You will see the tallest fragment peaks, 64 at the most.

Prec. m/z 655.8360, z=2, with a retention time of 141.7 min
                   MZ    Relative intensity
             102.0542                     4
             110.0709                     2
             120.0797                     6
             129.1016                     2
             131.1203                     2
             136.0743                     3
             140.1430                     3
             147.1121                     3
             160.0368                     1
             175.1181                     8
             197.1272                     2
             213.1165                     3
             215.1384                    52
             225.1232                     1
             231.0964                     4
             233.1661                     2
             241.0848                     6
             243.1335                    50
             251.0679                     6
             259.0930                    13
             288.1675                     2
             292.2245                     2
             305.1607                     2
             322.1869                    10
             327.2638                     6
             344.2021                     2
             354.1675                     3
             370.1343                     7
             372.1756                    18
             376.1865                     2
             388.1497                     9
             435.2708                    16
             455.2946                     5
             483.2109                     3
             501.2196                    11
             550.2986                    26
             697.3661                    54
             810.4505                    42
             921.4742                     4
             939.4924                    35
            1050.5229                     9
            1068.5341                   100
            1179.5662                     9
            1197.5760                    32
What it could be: {"IQ[+0.9840]EELFDIFR": "99%"}
Calculated monoisotopic mass: 1309.6554 Da; Precursor mass error: +1.5 ppm; Matched intensity: 88%; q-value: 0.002; Observed mass: 1309.657 Da
What each peak is: y(8) 1068.53 | y(5) 697.37 | a(2) 215.14 | b(2) 243.13 | y(6) 810.45 | y(7) 939.49 | y(9) 1197.58 | y(4) 550.30 | b(3) 372.18 | y(3) 435.27 | int(Q[+0.9840]E) 259.09 | b(4) 501.22 | y(2) 322.19 | y(9)-H2O 1179.57 | y(8)-H2O 1050.52 | y(1) 175.12 | imm F 120.08 | imm E 102.05 | int(Q[+0.9840]E-CO) 231.10 | y(7)-H2O 921.47 | b(3)-H2O 354.17 | b(4)-H2O 483.21 | int(LFD) 376.19 | y(2)-NH3 305.16 | b(2)-H2O 225.12

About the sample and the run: Organism of origin: Heligmosomoides polygyrus bakeri. Sample details: material: excretory-secretory products; time: L4 stage (6 days post infection). The digesting enzyme was trypsin. Data acquired on LTQ Orbitrap Elite.